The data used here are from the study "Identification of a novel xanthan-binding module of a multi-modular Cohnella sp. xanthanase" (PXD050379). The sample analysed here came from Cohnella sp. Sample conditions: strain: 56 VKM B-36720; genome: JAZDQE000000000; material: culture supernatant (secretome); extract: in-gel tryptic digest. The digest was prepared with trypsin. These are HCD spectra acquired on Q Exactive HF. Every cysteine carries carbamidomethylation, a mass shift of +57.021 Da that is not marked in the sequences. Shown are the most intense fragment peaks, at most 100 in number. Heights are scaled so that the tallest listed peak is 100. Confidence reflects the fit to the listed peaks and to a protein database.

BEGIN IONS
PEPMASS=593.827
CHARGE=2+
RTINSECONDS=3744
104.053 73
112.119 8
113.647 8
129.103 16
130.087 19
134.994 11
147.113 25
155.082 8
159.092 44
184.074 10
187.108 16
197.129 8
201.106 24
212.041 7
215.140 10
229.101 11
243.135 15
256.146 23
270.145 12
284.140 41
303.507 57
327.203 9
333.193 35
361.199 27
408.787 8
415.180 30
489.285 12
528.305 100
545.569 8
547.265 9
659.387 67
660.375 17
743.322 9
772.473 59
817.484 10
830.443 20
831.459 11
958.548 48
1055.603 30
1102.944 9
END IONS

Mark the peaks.
147.11	y1
333.19	y2
489.29	y4
659.39	y6
772.47	y7
958.55	y8
1055.60	y9
528.31	y9^2+
229.10	b2
415.18	b3
129.10	y1-H2O
130.09	y1-NH3
201.11	a2
256.15	internal PW-CO
284.14	internal PW
327.20	internal GLGV
104.05	immonium M
159.09	immonium W

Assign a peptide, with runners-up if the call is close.
MPWLGLGVWK
Reliability: 99%

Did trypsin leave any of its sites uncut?
There are none.